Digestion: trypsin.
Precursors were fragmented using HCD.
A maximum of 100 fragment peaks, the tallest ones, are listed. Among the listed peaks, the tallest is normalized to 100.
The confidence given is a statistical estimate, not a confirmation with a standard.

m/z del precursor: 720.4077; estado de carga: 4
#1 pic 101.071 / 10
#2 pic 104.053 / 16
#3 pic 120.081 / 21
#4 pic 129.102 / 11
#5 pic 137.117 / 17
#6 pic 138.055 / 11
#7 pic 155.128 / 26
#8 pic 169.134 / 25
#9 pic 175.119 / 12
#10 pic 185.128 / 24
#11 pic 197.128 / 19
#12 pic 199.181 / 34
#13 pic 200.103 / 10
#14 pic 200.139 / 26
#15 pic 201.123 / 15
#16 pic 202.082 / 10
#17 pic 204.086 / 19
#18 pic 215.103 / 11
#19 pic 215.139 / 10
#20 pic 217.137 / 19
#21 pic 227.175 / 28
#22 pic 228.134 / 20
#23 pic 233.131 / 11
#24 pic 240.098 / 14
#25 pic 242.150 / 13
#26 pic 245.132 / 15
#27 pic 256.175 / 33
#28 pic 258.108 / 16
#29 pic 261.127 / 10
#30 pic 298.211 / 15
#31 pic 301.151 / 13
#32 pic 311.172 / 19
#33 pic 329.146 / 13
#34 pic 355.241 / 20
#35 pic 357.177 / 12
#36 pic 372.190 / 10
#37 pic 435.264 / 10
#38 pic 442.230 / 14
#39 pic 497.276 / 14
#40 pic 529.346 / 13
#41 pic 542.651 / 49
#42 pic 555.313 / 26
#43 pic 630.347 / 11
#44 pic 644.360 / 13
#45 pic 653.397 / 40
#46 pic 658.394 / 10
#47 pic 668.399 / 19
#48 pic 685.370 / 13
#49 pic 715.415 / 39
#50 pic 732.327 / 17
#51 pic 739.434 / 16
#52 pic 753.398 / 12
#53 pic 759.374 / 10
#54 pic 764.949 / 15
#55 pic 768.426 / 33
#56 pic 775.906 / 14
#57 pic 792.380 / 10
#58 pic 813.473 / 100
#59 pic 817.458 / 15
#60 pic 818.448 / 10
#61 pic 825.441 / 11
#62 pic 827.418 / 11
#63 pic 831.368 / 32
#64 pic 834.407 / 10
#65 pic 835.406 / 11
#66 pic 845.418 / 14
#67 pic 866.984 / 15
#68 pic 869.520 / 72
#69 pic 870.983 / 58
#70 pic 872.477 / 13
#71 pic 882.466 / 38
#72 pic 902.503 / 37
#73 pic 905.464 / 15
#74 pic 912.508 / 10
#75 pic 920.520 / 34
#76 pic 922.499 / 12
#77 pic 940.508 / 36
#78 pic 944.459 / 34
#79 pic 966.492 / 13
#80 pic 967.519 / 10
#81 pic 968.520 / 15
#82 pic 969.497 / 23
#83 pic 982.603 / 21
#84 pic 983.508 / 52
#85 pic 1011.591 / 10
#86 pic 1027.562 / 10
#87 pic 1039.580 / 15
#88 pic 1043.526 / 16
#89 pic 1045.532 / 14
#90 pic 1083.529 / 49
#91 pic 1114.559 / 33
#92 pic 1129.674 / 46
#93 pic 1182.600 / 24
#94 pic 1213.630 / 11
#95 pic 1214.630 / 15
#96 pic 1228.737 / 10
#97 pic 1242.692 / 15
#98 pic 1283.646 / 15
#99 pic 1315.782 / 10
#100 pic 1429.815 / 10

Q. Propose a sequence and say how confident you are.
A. LLEAQIASGGVVDPVNSVFLPKDVALAR, confident, 99%

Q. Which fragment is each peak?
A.
- y1, 175.119
- y5, 529.346
- y8, 869.520
- y8++, 435.264
- y9, 982.603
- y10, 1129.674
- y11, 1228.737
- y12, 1315.782
- y12++, 658.394
- y13, 1429.815
- y13++, 715.415
- y14++, 764.949
- y15++, 813.473
- y15+++, 542.651
- y16++, 870.983
- y17++, 920.520
- b2, 227.175
- b5, 555.313
- b6, 668.399
- b7, 739.434
- b10, 940.508
- b11, 1039.580
- a2, 199.181
- int(SGG), 202.082
- int(VNS), 301.151
- int(PVN), 311.172
- int(EAQ), 329.146
- int(LEAQ), 442.230
- immonium Q, 101.071
- immonium F, 120.081

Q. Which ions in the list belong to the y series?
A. y1, y5, y8, y9, y10, y11, y12, y13, y14, y15, y16 and y17.

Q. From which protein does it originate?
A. Desmoplakin (DSP, P15924), residues 2124 to 2151.